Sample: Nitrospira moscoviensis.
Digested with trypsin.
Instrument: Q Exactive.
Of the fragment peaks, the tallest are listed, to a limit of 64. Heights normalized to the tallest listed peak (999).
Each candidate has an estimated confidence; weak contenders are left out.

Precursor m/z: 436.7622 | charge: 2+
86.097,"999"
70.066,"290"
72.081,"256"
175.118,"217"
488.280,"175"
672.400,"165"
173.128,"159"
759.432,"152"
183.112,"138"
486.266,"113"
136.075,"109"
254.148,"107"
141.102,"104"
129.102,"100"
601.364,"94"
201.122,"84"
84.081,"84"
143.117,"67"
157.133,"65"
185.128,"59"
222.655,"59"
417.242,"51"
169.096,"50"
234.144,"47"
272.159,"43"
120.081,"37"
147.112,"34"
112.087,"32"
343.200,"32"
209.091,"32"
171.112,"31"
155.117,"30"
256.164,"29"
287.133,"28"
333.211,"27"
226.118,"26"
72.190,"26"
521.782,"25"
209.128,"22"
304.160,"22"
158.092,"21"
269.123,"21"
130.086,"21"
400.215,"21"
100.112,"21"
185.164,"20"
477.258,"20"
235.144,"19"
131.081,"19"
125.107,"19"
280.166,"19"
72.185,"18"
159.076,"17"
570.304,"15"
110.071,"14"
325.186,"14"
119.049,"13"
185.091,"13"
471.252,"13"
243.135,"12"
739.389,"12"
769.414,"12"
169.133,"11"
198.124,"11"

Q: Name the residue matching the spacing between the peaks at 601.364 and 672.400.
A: Spacing 71.036 -> alanine (A), residue mass 71.037.

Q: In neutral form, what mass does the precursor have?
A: By the relation M = (m/z − 1.00728) × 2, M is 871.510 Da.

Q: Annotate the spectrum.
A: y1 at 175.118, y2 at 304.160, y3 at 417.242, y4 at 488.280, y5 at 601.364, y6 at 672.400, y7 at 759.432, b2 at 201.122, b3 at 272.159, y1-NH3 at 158.092, y2-NH3 at 287.133, y3-NH3 at 400.215, y4-NH3 at 471.252, b2-H2O at 183.112, b3-H2O at 254.148, a2 at 173.128, SA-CO internal at 131.081, AL-CO internal at 157.133, SA internal at 159.076, AL internal at 185.128, ALA internal at 256.164, Imm-L/I at 86.097, Imm-R-NH3 at 112.087

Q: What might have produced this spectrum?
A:
  LSALALER (99%)